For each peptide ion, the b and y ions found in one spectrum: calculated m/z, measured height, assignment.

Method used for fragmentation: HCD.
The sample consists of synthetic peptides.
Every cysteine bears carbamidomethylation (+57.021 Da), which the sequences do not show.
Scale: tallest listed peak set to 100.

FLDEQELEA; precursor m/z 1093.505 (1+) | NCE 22
(261.160,2) b(2)
(376.187,5) b(3)
(461.224,2) y(4)
(505.229,11) b(4)
(589.283,13) y(5)
(633.288,33) b(5)
(718.325,4) y(6)
(762.330,87) b(6)
(833.352,4) y(7)
(875.415,98) b(7)
(946.436,1) y(8)
(1004.457,100) b(8)

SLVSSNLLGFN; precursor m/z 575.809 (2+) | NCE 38
(133.061,100) y(1)
(201.123,50) b(2)
(280.129,17) y(2)
(300.192,11) b(3)
(337.151,4) y(3)
(387.224,5) b(4)
(450.235,5) y(4)
(588.299,4) b(6)
(701.383,12) b(7)

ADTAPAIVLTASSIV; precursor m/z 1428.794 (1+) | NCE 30
(288.119,14) b(3)
(359.156,25) b(4)
(456.209,17) b(5)
(527.246,39) b(6)
(640.330,76) b(7)
(739.398,100) b(8)
(852.483,43) b(9)
(953.530,31) b(10)
(1024.567,20) b(11)

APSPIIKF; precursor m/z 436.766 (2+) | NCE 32
(166.086,33) y(1)
(169.097,60) b(2)
(256.129,23) b(3)
(294.181,92) y(2)
(309.205,74) y(5)++
(352.721,7) y(6)++
(353.182,3) b(4)
(401.247,49) y(7)++
(407.265,48) y(3)
(466.266,11) b(5)
(520.349,15) y(4)
(579.350,5) b(6)
(617.402,100) y(5)
(704.434,51) y(6)
(707.445,1) b(7)
(801.487,11) y(7)

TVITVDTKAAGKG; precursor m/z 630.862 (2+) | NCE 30
(201.123,100) b(2)
(204.134,3) y(2)
(261.156,8) y(3)
(314.207,18) b(3)
(332.193,5) y(4)
(403.230,8) y(5)
(415.255,12) b(4)
(423.738,8) y(9)++
(474.261,22) y(10)++
(514.324,2) b(5)
(530.803,76) y(11)++
(580.338,5) y(12)++
(632.373,18) y(7)
(730.398,2) b(7)
(747.400,39) y(8)
(846.468,33) y(9)
(929.530,5) b(9)
(947.516,75) y(10)
(1000.567,2) b(10)
(1060.600,54) y(11)